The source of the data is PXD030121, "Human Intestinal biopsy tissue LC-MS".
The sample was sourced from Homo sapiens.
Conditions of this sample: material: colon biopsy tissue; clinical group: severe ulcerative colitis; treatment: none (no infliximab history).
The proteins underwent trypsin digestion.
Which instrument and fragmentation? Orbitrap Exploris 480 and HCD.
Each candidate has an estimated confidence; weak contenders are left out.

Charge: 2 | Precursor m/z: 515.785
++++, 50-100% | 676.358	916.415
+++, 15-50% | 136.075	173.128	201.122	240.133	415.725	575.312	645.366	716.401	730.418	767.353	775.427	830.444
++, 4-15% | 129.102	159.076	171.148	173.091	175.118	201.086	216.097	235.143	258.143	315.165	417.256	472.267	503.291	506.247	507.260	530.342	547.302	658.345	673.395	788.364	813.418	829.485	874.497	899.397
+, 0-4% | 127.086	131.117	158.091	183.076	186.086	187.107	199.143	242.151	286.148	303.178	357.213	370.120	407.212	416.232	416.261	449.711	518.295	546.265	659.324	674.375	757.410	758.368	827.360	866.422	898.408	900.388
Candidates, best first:
#1 SLNADINKR: 0.99
PTMs: none
Molecular formula: C42H75N15O15
Intensity explained: 30%
Bond coverage: 7 of 8
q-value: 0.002
Protein match: Leukocyte elastase inhibitor (SERPINB1, P30740)
Location: 72-80
Protein's organism: Homo sapiens
Cleavage: one end was not made by the enzyme
Stretches of unproven order: N7-K8
Peak identities: y1-NH3+ 158.09, a2+ 173.13, y1+ 175.12, b2+ 201.12, b3+ 315.17, y7-NH3++ 407.21, y7++ 415.73, y3+ 417.26, y8++ 472.27, y4+ 530.34, y5+ 645.37, y6+ 716.40, y7-NH3+ 813.42, y7+ 830.44